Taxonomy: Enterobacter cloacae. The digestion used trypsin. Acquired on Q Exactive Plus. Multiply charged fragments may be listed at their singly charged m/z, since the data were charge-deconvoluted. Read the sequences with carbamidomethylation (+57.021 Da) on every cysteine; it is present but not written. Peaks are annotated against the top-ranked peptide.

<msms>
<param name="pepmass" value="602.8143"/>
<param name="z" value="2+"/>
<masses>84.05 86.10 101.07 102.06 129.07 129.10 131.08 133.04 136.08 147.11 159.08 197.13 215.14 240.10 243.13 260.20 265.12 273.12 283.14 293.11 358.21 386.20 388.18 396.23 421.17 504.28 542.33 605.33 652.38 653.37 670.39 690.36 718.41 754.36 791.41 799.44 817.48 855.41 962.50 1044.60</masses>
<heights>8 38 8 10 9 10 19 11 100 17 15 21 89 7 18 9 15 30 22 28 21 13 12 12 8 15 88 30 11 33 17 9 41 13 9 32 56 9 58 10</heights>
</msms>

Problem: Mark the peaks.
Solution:
147.11: y1 +K
260.20: y2 +I
542.33: y5 +PNA
670.39: y6 +Q
799.44: y7 +E
962.50: y8 +Y
243.13: b2 +EI
129.10: y1-H2O
653.37: y6-NH3
388.18: b3-H2O
102.06: a1
215.14: a2
265.12: int(YE-CO)
283.14: int(PNA)
293.11: int(YE)
396.23: int(PNAI)
421.17: int(YEQ)
84.05: immonium E-H2O
86.10: immonium L/I
101.07: immonium Q
136.08: immonium Y

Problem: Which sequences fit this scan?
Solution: EIYEQPNAIK
Conf.: high
Close rivals: none